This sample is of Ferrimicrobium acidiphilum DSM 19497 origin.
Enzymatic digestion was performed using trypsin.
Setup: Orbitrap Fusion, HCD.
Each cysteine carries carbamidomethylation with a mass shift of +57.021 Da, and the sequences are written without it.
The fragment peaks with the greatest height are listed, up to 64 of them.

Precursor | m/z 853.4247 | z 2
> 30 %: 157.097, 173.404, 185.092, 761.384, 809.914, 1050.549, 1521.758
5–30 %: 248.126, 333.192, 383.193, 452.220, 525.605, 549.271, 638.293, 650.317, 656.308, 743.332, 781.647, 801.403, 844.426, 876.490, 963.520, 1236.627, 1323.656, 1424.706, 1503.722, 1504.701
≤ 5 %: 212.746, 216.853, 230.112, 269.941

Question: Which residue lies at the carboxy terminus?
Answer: Lysine, written K.

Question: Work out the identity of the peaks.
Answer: 333.192 = y2 +WK, 549.271 = y4 +SQ[Deamidated], 650.317 = y5 +T, 876.490 = y7 +LL, 963.520 = y8 +S, 1050.549 = y9 +S, 1236.627 = y10 +W, 1323.656 = y11 +S, 1424.706 = y12 +T, 1521.758 = y13 +P, 761.384 = y13++, 809.914 = y14++ +P, 185.092 = b2 +SP, 383.193 = b4 +PT, 656.308 = b6 +SW, 743.332 = b7 +S, 801.403 = y14-NH3++, 452.220 = b5-H2O, 638.293 = b6-H2O, 157.097 = a2, 844.426 = precursor-H2O++

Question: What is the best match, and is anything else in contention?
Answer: SPPTSWSSLLTSQ[Deamidated]WK, 95%

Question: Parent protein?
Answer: Putative 2-aminoethylphosphonate-binding periplasmic protein (phnS, A0A0D8FUI5), residues 158 to 172.